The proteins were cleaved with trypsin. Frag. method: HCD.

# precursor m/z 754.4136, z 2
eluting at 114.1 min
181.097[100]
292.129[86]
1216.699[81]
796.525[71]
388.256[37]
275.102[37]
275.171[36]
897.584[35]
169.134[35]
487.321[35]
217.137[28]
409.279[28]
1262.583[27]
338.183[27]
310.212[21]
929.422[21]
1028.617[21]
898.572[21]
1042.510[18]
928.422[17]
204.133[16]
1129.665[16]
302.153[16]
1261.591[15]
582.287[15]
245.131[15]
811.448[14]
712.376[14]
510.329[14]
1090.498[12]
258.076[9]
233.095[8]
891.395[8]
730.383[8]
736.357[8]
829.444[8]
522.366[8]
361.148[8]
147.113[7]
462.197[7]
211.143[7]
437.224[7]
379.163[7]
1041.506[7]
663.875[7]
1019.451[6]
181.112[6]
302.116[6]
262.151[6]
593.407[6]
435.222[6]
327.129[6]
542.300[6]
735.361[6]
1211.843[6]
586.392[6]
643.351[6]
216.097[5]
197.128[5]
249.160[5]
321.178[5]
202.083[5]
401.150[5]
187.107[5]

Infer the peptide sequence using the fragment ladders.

Precursor record: m/z 754.4136 | charge 2+ | neutral mass 1506.813 Da.

Beginning at water plus a proton (19.018), read the y ions from the C-terminus:
y1 147.113: +128.095 = K
y2 204.133: +57.020 = G
y3 275.171: +71.038 = A
y4 388.256: +113.085 = L/I
y5 487.321: +99.065 = V
y6 586.392: +99.071 = V
y8 796.525: +210.133 = a gap that fits L/I + P (order open)
y9 897.584: +101.059 = T
y10 1028.617: +131.033 = M
y11 1129.665: +101.048 = T
y12 1216.699: +87.034 = S
Whole peptide (MH+) minus the last y ion: 291.12 = a gap that fits Q + Y (order open)

b ladder, read from the N-terminal end, beginning with a proton (1.007):
b2 292.129: +291.122 = a gap that fits Q + Y (order open)
b3 379.163: +87.034 = S

Reading, N- to C-terminus: <291.122>STMT<210.133>VVLAGK (unresolved stretches are given as masses). Leu and Ile weigh the same, so both are written L.

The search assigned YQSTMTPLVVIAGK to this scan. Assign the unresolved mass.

291.122: YQ, 291.122 by calculation
210.133: PL, 210.137 by calculation
Calculated mass 1506.812 Da; observed 1506.813 Da.

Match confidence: 99%
Annotated peaks:
147.11 → y1
187.11 → y2-NH3
204.13 → y2
211.14 → int. PL
216.10 → int. QS
233.10 → int. TM
275.10 → b2-NH3
275.17 → y3
292.13 → b2
310.21 → int. PLV
361.15 → b3-H2O
379.16 → b3
388.26 → y4
409.28 → int. PLVV
462.20 → b4-H2O
487.32 → y5
522.37 → int. PLVVI
586.39 → y6
663.88 → y13-H2O^2
796.53 → y8
897.58 → y9
1028.62 → y10
1129.67 → y11
1216.70 → y12
Another precursor seems to contribute: LMGYINMTFNSSK, charge 2, m/z 753.36; its peaks: b2 245.13, b3 302.15, y3 321.18, y4 435.22, y5 582.29, y8 928.42, y9 1041.51, y11 1261.59